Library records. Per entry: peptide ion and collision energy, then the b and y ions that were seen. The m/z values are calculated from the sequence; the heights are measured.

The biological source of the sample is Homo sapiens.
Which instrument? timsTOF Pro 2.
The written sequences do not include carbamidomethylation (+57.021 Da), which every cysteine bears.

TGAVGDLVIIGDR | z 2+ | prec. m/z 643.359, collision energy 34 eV
230.114:22 (b3)
329.182:36 (b4)
347.167:16 (y3)
460.251:28 (y4)
501.230:22 (b6)
573.336:100 (y5)
614.314:33 (b7)
672.404:30 (y6)
713.383:16 (b8)
785.488:22 (y7)
900.515:32 (y8)
957.536:18 (y9)
1056.605:7 (y10)
1127.642:17 (y11)
1184.663:22 (y12)

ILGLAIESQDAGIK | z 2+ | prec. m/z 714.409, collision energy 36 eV
227.175:50 (b2)
260.197:17 (y2)
284.197:42 (b3)
317.218:35 (y3)
388.255:33 (y4)
397.281:37 (b4)
468.318:100 (b5)
503.282:16 (y5)
581.402:37 (b6)
631.341:24 (y6)
718.373:43 (y7)
847.416:47 (y8)
925.535:22 (b9)
960.500:99 (y9)
1031.537:46 (y10)
1144.621:16 (y11)
1201.642:97 (y12)

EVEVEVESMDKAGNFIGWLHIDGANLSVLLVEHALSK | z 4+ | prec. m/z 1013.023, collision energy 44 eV
229.118:55 (b2)
358.161:36 (b3)
418.266:35 (y4)
448.764:58 (y8(2+))
457.229:37 (b4)
505.306:54 (y9(2+))
554.840:46 (y10(2+))
555.325:45 (y5)
586.272:54 (b5)
684.367:10 (y6)
685.340:45 (b6)
759.343:46 (b14(2+))
783.436:22 (y7)
814.383:46 (b7)
832.877:100 (b15(2+))
890.004:21 (y17(2+))
896.520:51 (y8)
958.534:62 (y18(2+))
1009.604:9 (y9)
1010.970:21 (b18(2+))
1067.512:9 (b19(2+))
1108.672:34 (y10)
1136.626:21 (y21(2+))
1193.168:10 (y22(2+))
1195.704:21 (y11)
1250.097:33 (b22(2+))
1387.753:9 (y26(2+))
1451.801:19 (y27(2+))
1471.205:39 (b27(2+))
1520.740:38 (b28(2+))
1577.282:29 (b29(2+))

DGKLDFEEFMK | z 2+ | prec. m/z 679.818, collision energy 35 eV
278.153:95 (y2)
414.235:62 (b4)
425.222:67 (y3)
529.262:100 (b5)
554.264:82 (y4)
676.330:16 (b6)
683.307:61 (y5)
805.373:82 (b7)
830.375:59 (y6)
945.402:33 (y7)
1058.486:16 (y8)
1081.484:82 (b9)

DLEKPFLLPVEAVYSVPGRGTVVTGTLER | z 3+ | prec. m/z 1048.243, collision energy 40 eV
358.161:47 (b3)
486.256:28 (b4)
641.358:13 (b11(2+))
843.461:83 (b7)
956.545:100 (b8)
1045.566:13 (y20(2+))
1094.092:28 (y21(2+))
1150.634:34 (y22(2+))
1207.176:12 (y23(2+))
1329.237:34 (y25(2+))

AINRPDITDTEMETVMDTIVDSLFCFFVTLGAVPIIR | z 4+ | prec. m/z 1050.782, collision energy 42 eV
288.203:10 (y2)
498.340:100 (y4)
519.837:26 (y10(2+))
549.283:10 (b10(2+))
597.408:33 (y5)
613.804:69 (b11(2+))
668.445:24 (y6)
725.467:38 (y7)
743.846:71 (b13(2+))
780.436:23 (b7)
794.370:37 (b14(2+))
838.551:50 (y8)
843.904:13 (b15(2+))
881.484:13 (b8)
939.599:10 (y9)
966.938:33 (b17(2+))
996.511:10 (b9)
1074.003:11 (b19(2+))
1123.538:11 (b20(2+))
1185.735:11 (y11)
1226.601:20 (b11)
1332.804:19 (y12)
1354.643:11 (b24(2+))
1492.834:28 (y13)

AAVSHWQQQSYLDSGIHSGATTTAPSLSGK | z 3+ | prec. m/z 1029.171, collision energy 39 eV
466.241:51 (b5)
588.335:32 (y6)
780.379:66 (b7)
962.515:24 (y10)
1033.552:24 (y11)
1090.574:59 (y12)
1249.588:71 (b24(2+))
1286.591:100 (b11)
1310.635:51 (y25(2+))
1441.689:24 (b28(2+))
1514.702:32 (b13)

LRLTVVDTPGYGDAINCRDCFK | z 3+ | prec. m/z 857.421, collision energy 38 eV
454.212:28 (y3)
500.210:54 (y7(2+))
583.393:64 (b5)
887.388:100 (y15(2+))
898.536:59 (b8)
1355.583:31 (y11)
1575.668:87 (y13)